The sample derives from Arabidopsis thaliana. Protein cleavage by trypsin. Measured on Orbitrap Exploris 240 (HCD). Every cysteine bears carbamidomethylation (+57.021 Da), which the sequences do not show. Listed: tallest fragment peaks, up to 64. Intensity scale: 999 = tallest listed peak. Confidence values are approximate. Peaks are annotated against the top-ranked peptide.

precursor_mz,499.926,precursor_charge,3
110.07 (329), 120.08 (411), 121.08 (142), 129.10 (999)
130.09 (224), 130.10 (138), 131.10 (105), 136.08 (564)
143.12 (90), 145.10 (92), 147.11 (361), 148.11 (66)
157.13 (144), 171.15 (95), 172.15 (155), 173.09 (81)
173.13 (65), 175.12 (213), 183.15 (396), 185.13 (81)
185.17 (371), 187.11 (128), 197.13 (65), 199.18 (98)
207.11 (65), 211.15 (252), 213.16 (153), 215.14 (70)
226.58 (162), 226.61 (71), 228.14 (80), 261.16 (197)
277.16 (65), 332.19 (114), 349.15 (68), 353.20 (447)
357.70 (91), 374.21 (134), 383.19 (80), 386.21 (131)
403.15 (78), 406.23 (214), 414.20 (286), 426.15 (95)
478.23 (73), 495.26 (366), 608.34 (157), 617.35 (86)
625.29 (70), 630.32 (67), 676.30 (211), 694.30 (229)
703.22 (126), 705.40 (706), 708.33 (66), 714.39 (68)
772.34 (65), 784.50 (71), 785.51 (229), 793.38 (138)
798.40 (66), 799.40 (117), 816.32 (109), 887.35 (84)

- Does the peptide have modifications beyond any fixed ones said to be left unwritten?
  None.

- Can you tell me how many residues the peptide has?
  13 amino acid residues.

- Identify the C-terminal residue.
  That is lysine (K).

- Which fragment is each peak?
  129.10  y1-H2O
705.40  y6
136.08  Imm-Y
353.20  y6++
495.26  y4
147.11  y1
694.30  b6
130.09  y1-NH3
676.30  b6-H2O
261.16  y2
608.34  y5
793.38  b7
374.21  internal-PLY
332.19  y3
403.15  internal-EGDT
478.23  b4
349.15  internal-YAN

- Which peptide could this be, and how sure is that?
  YKEGDTVPLYANK (prob. 99%)

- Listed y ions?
  y1, y2, y3, y4, y5 and y6.

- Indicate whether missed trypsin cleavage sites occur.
  1, C-terminal to K2.